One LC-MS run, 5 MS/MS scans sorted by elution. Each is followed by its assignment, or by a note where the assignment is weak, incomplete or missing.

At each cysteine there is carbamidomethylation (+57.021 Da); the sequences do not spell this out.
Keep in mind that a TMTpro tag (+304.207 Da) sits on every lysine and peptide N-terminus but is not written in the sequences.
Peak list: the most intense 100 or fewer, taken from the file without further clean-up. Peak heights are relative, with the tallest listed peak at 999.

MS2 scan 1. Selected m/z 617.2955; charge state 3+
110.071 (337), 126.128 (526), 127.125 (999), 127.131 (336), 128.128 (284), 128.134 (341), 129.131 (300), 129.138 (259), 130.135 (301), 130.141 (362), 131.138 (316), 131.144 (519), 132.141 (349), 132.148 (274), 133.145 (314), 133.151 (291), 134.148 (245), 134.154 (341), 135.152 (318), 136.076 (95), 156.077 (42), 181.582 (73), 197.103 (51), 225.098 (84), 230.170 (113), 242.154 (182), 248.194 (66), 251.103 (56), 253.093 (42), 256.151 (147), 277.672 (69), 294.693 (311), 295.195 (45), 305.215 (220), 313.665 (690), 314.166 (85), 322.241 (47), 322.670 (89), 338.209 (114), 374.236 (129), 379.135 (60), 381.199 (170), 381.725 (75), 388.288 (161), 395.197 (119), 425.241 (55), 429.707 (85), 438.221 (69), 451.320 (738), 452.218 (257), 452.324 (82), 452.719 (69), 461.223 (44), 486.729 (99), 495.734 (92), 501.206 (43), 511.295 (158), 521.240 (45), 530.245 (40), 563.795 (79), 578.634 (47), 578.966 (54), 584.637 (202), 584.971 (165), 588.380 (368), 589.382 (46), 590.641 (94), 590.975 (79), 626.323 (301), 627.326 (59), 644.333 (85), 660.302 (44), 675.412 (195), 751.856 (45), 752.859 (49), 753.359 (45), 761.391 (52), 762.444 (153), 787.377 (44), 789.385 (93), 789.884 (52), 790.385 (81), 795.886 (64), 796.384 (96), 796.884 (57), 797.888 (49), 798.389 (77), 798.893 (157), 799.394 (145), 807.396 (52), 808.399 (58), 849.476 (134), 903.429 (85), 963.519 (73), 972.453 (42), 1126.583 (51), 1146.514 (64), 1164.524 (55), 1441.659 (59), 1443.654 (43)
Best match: S[+79.9663]HDYNSSSHK, 99%
Mass error: -0.3 ppm | Residues whose order the peaks leave open: S1-D3
Peak identities:
451.32 y1 +K
588.38 y2 +H
294.69 y2 2+
675.41 y3 +S
338.21 y3 2+
762.44 y4 +S
381.73 y4 2+
849.48 y5 +S
425.24 y5 2+
963.52 y6 +N
1126.58 y7 +Y
563.80 y7 2+
501.21 b5 2+
511.30 b2-H3PO4
256.15 b2-H3PO4 2+
626.32 b3-H3PO4
313.67 b3-H3PO4 2+
789.39 b4-H3PO4
395.20 b4-H3PO4 2+
903.43 b5-H3PO4
452.22 b5-H3PO4 2+
495.73 b6-H3PO4 2+
1164.52 b8-H3PO4
584.64 prec-H3PO4 3+
197.10 internal SH-CO
225.10 internal SH
253.09 internal HD
110.07 imm(H)
136.08 imm(Y)
305.22 cleaved tag
126.13 tag reporter
127.13 tag reporter
127.13 tag reporter
128.13 tag reporter
128.13 tag reporter
129.13 tag reporter
129.14 tag reporter
130.14 tag reporter
130.14 tag reporter
131.14 tag reporter
131.14 tag reporter
132.14 tag reporter
132.15 tag reporter
133.15 tag reporter
133.15 tag reporter
134.15 tag reporter
134.15 tag reporter
135.15 tag reporter
295.20 y2 2+ isotope
314.17 b3-H3PO4 2+ isotope
452.32 y1 isotope
452.72 b5-H3PO4 2+ isotope
584.97 prec-H3PO4 3+ isotope
589.38 y2 isotope
627.33 b3-H3PO4 isotope
790.39 b4-H3PO4 isotope

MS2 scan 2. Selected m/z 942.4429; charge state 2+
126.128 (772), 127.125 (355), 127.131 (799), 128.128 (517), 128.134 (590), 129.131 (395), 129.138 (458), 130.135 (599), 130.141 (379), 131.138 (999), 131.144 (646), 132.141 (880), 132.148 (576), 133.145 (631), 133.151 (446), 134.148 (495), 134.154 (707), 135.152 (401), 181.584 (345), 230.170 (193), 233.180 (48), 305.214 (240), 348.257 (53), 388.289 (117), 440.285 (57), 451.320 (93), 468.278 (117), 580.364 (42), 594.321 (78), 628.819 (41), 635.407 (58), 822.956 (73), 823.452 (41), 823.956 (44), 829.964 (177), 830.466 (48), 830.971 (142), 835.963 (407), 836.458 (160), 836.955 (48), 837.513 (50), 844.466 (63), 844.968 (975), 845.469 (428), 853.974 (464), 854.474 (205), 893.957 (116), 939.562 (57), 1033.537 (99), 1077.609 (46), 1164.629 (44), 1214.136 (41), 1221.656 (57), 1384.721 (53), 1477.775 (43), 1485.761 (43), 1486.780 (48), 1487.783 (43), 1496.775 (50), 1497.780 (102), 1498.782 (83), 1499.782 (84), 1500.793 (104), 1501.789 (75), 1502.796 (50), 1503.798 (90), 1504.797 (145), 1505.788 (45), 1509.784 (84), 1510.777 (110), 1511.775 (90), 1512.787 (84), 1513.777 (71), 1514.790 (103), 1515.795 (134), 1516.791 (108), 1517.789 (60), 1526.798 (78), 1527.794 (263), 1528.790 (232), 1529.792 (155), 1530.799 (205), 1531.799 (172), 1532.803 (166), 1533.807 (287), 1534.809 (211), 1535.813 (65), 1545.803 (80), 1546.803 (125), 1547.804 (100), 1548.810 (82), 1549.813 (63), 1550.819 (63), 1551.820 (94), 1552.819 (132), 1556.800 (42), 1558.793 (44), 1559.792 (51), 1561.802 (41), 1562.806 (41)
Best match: YGS[+79.9663]SS[+79.9663]TTREK, 65%; alternatively YGS[+79.9663]S[+79.9663]STTREK, 20%
The doubt is over which residue is modified.
Peak identities under the best match:
451.32 y1 +K
580.36 y2 +E
837.51 y4 +TR
468.28 b1 +Y
594.32 b3-H3PO4
440.29 a1
305.21 cleaved tag
126.13 tag reporter
127.13 tag reporter
127.13 tag reporter
128.13 tag reporter
128.13 tag reporter
129.13 tag reporter
129.14 tag reporter
130.14 tag reporter
130.14 tag reporter
131.14 tag reporter
131.14 tag reporter
132.14 tag reporter
132.15 tag reporter
133.15 tag reporter
133.15 tag reporter
134.15 tag reporter
134.15 tag reporter
135.15 tag reporter

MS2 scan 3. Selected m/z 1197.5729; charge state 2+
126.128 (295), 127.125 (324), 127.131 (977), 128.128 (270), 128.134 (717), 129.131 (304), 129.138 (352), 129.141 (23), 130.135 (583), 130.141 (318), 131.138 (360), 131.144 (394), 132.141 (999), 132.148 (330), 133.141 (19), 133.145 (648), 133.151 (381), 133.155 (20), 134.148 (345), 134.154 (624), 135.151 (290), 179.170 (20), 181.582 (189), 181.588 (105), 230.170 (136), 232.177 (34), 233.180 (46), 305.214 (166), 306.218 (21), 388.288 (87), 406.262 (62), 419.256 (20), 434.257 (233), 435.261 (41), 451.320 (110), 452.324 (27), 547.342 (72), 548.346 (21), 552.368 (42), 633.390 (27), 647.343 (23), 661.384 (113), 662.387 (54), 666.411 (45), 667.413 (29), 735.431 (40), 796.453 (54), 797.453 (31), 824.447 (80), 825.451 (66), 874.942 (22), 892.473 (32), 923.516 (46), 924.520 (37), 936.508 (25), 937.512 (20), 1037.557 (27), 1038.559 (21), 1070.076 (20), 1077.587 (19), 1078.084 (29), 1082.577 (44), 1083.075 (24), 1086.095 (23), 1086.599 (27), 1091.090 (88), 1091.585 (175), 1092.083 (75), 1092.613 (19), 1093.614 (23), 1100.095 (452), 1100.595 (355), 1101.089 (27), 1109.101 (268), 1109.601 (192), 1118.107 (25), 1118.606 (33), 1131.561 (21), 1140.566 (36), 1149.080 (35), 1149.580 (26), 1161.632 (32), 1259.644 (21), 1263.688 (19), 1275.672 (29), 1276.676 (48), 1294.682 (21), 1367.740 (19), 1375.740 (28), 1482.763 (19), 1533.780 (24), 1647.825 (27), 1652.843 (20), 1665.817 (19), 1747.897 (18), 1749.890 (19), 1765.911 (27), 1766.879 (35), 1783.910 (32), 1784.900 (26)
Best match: ELNYVNS[+79.9663]RSNS[+79.9663]NTK, 95%
Mass error: +1.6 ppm | Residues whose order the peaks leave open: S7-S11
Peak identities:
451.32 y1 +K
552.37 y2 +T
666.41 y3 +N
434.26 b1 +E
547.34 b2 +L
661.38 b3 +N
824.45 b4 +Y
923.52 b5 +V
1037.56 b6 +N
735.43 y4-H3PO4
936.51 y6-H3PO4
1092.61 y7-H3PO4
406.26 a1
633.39 a3
796.45 a4
305.21 cleaved tag
126.13 tag reporter
127.13 tag reporter
127.13 tag reporter
128.13 tag reporter
128.13 tag reporter
129.13 tag reporter
129.14 tag reporter
129.14 tag reporter
130.14 tag reporter
130.14 tag reporter
131.14 tag reporter
131.14 tag reporter
132.14 tag reporter
132.15 tag reporter
133.14 tag reporter
133.15 tag reporter
133.15 tag reporter
133.16 tag reporter
134.15 tag reporter
134.15 tag reporter
135.15 tag reporter
306.22 cleaved tag isotope
435.26 b1 isotope
452.32 y1 isotope
548.35 b2 isotope
662.39 b3 isotope
667.41 y3 isotope
797.45 a4 isotope
825.45 b4 isotope
924.52 b5 isotope
937.51 y6-H3PO4 isotope
1038.56 b6 isotope
1093.61 y7-H3PO4 isotope

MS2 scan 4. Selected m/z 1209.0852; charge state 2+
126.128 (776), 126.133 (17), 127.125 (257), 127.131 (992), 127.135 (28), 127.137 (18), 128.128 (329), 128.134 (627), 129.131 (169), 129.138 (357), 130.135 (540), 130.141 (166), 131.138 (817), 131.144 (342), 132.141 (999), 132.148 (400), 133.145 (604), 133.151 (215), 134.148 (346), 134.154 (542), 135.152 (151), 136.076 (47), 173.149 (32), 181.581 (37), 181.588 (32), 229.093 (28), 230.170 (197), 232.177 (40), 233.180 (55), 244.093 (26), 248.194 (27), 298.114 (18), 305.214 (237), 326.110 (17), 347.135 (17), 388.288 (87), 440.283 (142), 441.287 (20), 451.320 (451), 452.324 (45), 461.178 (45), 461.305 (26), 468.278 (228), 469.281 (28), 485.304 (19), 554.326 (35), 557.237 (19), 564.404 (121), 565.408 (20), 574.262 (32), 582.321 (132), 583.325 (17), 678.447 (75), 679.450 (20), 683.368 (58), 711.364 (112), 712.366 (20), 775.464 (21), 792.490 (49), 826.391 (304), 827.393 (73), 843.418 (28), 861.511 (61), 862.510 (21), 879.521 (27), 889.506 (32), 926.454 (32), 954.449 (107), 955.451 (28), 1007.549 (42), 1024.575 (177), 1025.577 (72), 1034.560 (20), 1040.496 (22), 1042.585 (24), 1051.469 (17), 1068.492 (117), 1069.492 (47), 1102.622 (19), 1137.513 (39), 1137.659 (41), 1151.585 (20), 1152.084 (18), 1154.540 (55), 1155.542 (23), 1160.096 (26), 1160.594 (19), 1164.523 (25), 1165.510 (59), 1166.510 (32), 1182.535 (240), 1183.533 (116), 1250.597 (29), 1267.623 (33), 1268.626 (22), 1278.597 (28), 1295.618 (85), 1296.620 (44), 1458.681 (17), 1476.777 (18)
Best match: YNEDQNNIYS[+79.9663]NNIK, 99%
Mass error: +0.1 ppm | Residues whose order the peaks leave open: none
Peak identities:
451.32 y1 +K
564.40 y2 +I
678.45 y3 +N
792.49 y4 +N
468.28 b1 +Y
582.32 b2 +N
711.36 b3 +E
826.39 b4 +D
954.45 b5 +Q
1068.49 b6 +N
1182.54 b7 +N
1295.62 b8 +I
1458.68 b9 +Y
775.46 y4-NH3
861.51 y5-H3PO4
1024.58 y6-H3PO4
1137.66 y7-H3PO4
926.45 y13-H3PO4 2+
1051.47 b6-NH3
1164.52 b7-H2O
1165.51 b7-NH3
1278.60 b8-NH3
440.28 a1
554.33 a2
683.37 a3
1040.50 a6
1154.54 a7
1267.62 a8
1160.10 prec-H3PO4 2+
229.09 internal NN
244.09 internal NE
136.08 imm(Y)
305.21 cleaved tag
126.13 tag reporter
126.13 tag reporter
127.13 tag reporter
127.13 tag reporter
127.14 tag reporter
127.14 tag reporter
128.13 tag reporter
128.13 tag reporter
129.13 tag reporter
129.14 tag reporter
130.14 tag reporter
130.14 tag reporter
131.14 tag reporter
131.14 tag reporter
132.14 tag reporter
132.15 tag reporter
133.15 tag reporter
133.15 tag reporter
134.15 tag reporter
134.15 tag reporter
135.15 tag reporter
441.29 a1 isotope
452.32 y1 isotope
469.28 b1 isotope
565.41 y2 isotope
583.33 b2 isotope
679.45 y3 isotope
712.37 b3 isotope
827.39 b4 isotope
862.51 y5-H3PO4 isotope
955.45 b5 isotope
1025.58 y6-H3PO4 isotope
1069.49 b6 isotope
1155.54 a7 isotope
1160.59 prec-H3PO4 2+ isotope
1166.51 b7-NH3 isotope
1183.53 b7 isotope
1268.63 a8 isotope
1296.62 b8 isotope

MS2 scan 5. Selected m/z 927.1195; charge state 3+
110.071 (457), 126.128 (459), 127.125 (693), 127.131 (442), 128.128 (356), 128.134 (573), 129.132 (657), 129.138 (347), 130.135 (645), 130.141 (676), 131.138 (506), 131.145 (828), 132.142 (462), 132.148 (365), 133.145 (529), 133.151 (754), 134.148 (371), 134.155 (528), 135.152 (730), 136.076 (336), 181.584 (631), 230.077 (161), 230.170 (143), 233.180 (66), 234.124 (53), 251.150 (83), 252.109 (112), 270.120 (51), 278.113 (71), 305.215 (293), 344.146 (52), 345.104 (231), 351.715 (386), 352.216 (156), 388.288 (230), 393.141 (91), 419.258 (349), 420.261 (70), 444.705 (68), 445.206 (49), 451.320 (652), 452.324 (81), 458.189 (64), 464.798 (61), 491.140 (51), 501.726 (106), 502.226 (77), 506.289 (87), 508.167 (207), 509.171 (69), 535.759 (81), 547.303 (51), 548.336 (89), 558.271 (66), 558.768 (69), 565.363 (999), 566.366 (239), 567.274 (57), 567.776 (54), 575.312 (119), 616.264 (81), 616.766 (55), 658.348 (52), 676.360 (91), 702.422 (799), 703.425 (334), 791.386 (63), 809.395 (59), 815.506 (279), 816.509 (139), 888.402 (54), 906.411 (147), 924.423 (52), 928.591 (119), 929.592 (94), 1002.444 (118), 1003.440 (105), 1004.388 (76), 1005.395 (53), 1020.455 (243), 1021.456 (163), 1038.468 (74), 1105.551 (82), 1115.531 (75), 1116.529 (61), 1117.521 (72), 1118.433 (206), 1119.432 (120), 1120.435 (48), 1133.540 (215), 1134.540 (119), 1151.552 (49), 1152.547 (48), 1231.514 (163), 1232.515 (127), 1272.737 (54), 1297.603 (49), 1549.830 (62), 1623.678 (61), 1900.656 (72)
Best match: NSS[+79.9663]TDDNIYNDDILIHNK, 75%; alternatively NSST[+79.9663]DDNIYNDDILIHNK, 20%
The doubt is over which residue is modified.
Peak identities under the best match:
451.32 y1 +K
565.36 y2 +N
702.42 y3 +H
351.72 y3 2+
815.51 y4 +I
464.80 y5 2+ +L
419.26 b1 +N
506.29 b2 +S
1004.39 b6
1118.43 b7 +N
1231.51 b8 +I
548.34 y2-NH3
575.31 b3-H3PO4
676.36 b4-H3PO4
791.39 b5-H3PO4
906.41 b6-H3PO4
1020.46 b7-H3PO4
1133.54 b8-H3PO4
230.08 internal DN
251.15 internal IH
252.11 internal HN
278.11 internal YN
344.15 internal DDI
345.10 internal DDN
393.14 internal YND
458.19 internal DDNI
508.17 internal YNDD
110.07 imm(H)
136.08 imm(Y)
305.22 cleaved tag
126.13 tag reporter
127.13 tag reporter
127.13 tag reporter
128.13 tag reporter
128.13 tag reporter
129.13 tag reporter
129.14 tag reporter
130.14 tag reporter
130.14 tag reporter
131.14 tag reporter
131.15 tag reporter
132.14 tag reporter
132.15 tag reporter
133.15 tag reporter
133.15 tag reporter
134.15 tag reporter
134.16 tag reporter
135.15 tag reporter
352.22 y3 2+ isotope
420.26 b1 isotope
452.32 y1 isotope
509.17 internal YNDD isotope
566.37 y2 isotope
703.43 y3 isotope
816.51 y4 isotope
1005.40 b6 isotope
1021.46 b7-H3PO4 isotope
1119.43 b7 isotope
1120.44 b7 2nd isotope
1134.54 b8-H3PO4 isotope
1232.52 b8 isotope

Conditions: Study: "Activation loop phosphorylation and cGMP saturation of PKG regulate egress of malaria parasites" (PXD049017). Sample species: Plasmodium falciparum 3D7. Sample conditions: strain: 3D7; material: schizonts; treatment: compound 2 for 2 h then washout for 15 min; extract: phosphopeptides (SMOAC TiO2 and Fe-NTA), high pH reversed-phase fraction; tmt mix: PKG-GFP control, pkg T695A and pkg T695E lines (rapamycin treated), 3 biological x 2 technical replicates; fraction: 4. Digested with trypsin. Run on Orbitrap Eclipse, fragmented with HCD.